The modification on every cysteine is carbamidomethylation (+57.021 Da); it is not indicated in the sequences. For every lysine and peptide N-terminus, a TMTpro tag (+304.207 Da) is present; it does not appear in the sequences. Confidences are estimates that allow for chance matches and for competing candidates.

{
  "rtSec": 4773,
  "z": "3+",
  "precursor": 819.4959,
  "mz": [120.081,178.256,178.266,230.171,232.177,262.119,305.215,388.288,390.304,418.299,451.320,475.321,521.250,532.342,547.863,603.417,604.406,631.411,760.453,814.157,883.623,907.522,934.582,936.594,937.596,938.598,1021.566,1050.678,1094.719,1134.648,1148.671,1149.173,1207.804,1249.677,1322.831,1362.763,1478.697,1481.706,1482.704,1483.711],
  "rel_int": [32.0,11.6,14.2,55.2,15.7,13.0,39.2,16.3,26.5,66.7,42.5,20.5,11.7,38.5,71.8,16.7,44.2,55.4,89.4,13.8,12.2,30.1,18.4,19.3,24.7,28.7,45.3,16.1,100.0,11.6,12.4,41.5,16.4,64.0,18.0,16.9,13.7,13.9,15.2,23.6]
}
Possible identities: {"LGGVEFNIDLPNKK": "99%"}
Chemical formula: C94[13C]21H189N21[15N]6O30 | Theoretical neutral mass: 2455.4620 Da | Mass error: +1.6 ppm | Intensity explained: 70% | Protein: Copper transport protein ATOX1 (Atox1, O08997)
Fragment ions: 451.32 is y1 | 883.62 is y2 | 1094.72 is y4 | 547.86 is y4(2+) | 1207.80 is y5 | 604.41 is y5(2+) | 1322.83 is y6 | 418.30 is b1 | 475.32 is b2 | 532.34 is b3 | 631.41 is b4 | 760.45 is b5 | 907.52 is b6 | 1021.57 is b7 | 1134.65 is b8 | 1249.68 is b9 | 1362.76 is b10 | 390.30 is a1 | 603.42 is a4 | 262.12 is int(FN) | 120.08 is immonium F | 305.22 is cleaved tag

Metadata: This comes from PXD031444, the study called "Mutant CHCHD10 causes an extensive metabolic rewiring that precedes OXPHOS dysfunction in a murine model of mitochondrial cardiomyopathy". Sample source (organism): Mus musculus. Proteolysis was carried out with trypsin. Instrument and fragmentation method: Orbitrap Fusion Lumos, HCD.